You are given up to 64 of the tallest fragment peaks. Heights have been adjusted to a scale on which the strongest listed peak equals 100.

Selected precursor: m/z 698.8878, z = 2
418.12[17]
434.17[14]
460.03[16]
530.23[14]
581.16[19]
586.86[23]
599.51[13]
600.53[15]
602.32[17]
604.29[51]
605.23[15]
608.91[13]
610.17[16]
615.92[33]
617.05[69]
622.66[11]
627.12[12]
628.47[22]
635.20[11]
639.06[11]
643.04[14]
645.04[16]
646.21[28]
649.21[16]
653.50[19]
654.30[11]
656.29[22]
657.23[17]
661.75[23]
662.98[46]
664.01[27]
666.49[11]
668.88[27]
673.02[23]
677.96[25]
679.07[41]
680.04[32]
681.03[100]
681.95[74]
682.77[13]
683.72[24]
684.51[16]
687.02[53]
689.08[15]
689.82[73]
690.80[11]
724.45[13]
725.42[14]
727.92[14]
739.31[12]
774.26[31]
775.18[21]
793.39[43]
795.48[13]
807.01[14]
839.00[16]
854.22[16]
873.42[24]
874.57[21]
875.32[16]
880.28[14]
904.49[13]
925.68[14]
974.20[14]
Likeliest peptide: (-17.03)-QLIGEGLVGLTGEK 0.95
Mods: cyclisation to pyroglutamate on the N-terminus; Calculated mass: 1395.7609 Da; Precursor mass error: +0.1 ppm; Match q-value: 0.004; Order not shown by the fragments: Q1-E5, L7-V8, G9-L10, T11-K14
Assigned peaks: 689.82: p-H2O^2, 604.29: y6, 793.39: b8, 873.42: y9, 581.16: b6, 605.23: y6 M+1, 530.23: y5-NH3 or y11^2, 434.17: y4

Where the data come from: Proteins were cut into peptides with trypsin. Fragmentation was carried out by CID. The fragment scans are low resolution (about ±0.5 m/z).